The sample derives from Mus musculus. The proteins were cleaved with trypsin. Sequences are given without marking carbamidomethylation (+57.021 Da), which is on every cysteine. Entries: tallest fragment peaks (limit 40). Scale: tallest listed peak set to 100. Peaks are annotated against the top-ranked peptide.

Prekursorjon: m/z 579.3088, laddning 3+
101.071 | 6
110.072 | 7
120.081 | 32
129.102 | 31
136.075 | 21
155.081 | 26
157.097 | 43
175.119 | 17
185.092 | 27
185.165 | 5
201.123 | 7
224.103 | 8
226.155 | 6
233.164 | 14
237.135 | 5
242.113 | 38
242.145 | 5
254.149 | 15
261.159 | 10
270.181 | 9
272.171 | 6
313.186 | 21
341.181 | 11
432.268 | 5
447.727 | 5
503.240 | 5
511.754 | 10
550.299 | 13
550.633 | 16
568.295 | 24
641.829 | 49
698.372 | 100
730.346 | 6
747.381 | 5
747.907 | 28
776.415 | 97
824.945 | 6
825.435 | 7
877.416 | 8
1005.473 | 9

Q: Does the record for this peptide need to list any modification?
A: No, none to report.

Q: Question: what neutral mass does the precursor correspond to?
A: Neutral mass = 3 × (m/z − 1.00728) = 1734.905 Da.

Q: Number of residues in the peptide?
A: Peptide length = 15 residues.

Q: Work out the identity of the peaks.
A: 175.119 = y1, 432.268 = y3, 747.381 = y6, 447.727 = y7++, 511.754 = y8++, 568.295 = y9++, 641.829 = y10++, 698.372 = y11++, 747.907 = y12++, 776.415 = y13++, 824.945 = y14++, 550.299 = y14+++, 185.092 = b2, 242.113 = b3, 341.181 = b4, 730.346 = y6-NH3, 877.416 = y7-NH3, 1005.473 = y8-NH3, 503.240 = y8-NH3++, 224.103 = b3-H2O, 157.097 = a2, 313.186 = a4, 155.081 = internal PG, 233.164 = internal LF-CO, 254.149 = internal PGV, 261.159 = internal LF, 270.181 = internal GVL, 101.071 = Imm-Q, 120.081 = Imm-F, 550.633 = y14+++ M+1

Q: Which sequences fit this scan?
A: SPGVLFLQFGEETRR, 0.99